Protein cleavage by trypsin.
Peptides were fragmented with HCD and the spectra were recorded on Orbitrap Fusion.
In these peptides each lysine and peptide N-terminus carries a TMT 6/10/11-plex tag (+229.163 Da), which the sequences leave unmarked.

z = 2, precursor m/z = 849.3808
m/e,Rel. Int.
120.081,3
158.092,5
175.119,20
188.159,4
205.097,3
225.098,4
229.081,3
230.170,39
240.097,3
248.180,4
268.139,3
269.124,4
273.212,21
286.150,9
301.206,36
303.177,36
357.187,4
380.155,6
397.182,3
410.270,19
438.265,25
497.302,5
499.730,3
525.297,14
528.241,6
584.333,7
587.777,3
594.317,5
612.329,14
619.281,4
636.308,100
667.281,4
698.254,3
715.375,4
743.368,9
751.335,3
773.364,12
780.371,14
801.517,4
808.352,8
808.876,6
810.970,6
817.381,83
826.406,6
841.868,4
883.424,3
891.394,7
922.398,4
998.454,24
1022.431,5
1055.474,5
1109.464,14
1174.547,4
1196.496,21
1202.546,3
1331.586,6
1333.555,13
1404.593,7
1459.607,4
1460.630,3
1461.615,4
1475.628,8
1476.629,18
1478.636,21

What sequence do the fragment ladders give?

The precursor at m/z 849.3808 with charge 2+ has a neutral mass of 1696.747 Da.

y series (read from the C-terminus; start 19.018, water plus a proton):
y1 175.119: +156.101 = R
y2 303.177: +128.058 = Q
y 636.308: +333.131 = tentatively F + W, or M(+15.99) + W, order unknown
y 751.335: +115.027 = D
y 808.352: +57.017 = G
Final y -> MH+: 889.40 = a stretch that the mass alone does not identify

Reading the b ions from the N-terminus, with a proton (1.007) as the start:
b1 301.206: +300.199 = A with the terminal +229.16
b2 438.265: +137.059 = H
b3 525.297: +87.032 = S
b4 612.329: +87.032 = S
b5 743.368: +131.039 = M

Given the precursor mass, the b ion at 743.368 and the y ion at 808.352 break bonds that are 147.04 apart: M(+15.99)

Sequence with mass gaps: AHSSMM(+15.99)GD[gap 333.131]QR.

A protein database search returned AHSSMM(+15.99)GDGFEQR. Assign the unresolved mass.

GFE weighs 333.132, for the gap of 333.131.
Its calculated mass is 1696.750 Da, and the precursor gives 1696.747.

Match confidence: probable
Competing matches: AHSSM(+15.99)MGDGFEQR - outside chance
Ion assignments for the leading candidate: 175.119 = y1, 303.177 = y2, 636.308 = y5, 751.335 = y6, 808.352 = y7, 301.206 = b1, 438.265 = b2, 525.297 = b3, 612.329 = b4, 743.368 = b5, 158.092 = y1-NH3, 286.150 = y2-NH3, 619.281 = y5-NH3, 891.394 = y8-CH4SO, 1022.431 = y9-CH4SO, 1109.464 = y10-CH4SO, 1196.496 = y11-CH4SO, 1333.555 = y12-CH4SO, 594.317 = b4-H2O, 826.406 = b6-CH4SO, 883.424 = b7-CH4SO, 998.454 = b8-CH4SO, 1055.474 = b9-CH4SO, 1202.546 = b10-CH4SO, 1331.586 = b11-CH4SO, 273.212 = a1, 410.270 = a2, 497.302 = a3, 584.333 = a4, 715.375 = a5, 817.381 = prec-CH4SO(2+), 205.097 = internal-GF, 225.098 = internal-HS, 120.081 = F immonium, 230.170 = whole tag